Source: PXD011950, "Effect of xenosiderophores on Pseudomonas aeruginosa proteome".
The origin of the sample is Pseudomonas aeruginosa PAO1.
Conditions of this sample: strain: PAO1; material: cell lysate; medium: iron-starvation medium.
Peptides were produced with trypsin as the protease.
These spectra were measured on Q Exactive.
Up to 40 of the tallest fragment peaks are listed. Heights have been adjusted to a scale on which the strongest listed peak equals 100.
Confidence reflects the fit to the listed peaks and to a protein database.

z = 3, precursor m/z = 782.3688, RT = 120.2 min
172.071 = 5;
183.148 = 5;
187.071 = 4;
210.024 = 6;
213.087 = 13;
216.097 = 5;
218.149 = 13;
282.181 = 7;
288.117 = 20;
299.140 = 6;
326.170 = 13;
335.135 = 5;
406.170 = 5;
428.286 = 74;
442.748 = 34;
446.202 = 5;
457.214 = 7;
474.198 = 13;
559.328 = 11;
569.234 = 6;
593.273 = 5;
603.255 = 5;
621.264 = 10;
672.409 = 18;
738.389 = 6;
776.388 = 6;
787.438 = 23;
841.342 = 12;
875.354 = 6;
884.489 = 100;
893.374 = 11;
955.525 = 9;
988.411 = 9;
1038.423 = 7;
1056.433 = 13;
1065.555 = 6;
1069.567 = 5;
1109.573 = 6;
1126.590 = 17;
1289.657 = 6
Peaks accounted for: y2 +AK 218.149 | y4 +PI 428.286 | y5 +M 559.328 | y6 +L 672.409 | y7 +D 787.438 | y8 +P 884.489 | y8++ 442.748 | y9 +A 955.525 | y10 +N 1069.567 | y11 +G 1126.590 | y12 +Y 1289.657 | b3 +TGE 288.117 | b4 +W 474.198 | b5 +F 621.264 | b8 +GSQ 893.374 | b9 +Y 1056.433 | b5-H2O 603.255 | b9-H2O 1038.423 | a4 446.202 | a5 593.273 | int. GN 172.071 | int. GE 187.071 | int. PD 213.087 | int. SQ 216.097 | int. PIA 282.181 | int. PDL 326.170 | int. YGN 335.135 | int. YGNA 406.170 | int. PDLM 457.214
Ranking:
  TGEWFGSQYYGNAPDLMPIAK 99%
Chemical formula: C108H153N25O32S
Monoisotopic mass: 2344.0834 Da
Mass error: +0.5 ppm
Bond coverage: 14 of 20
Protein's organism: Pseudomonas aeruginosa
Order taken from the database: T1-E3, G6-Q8, P18-I19, A20-K21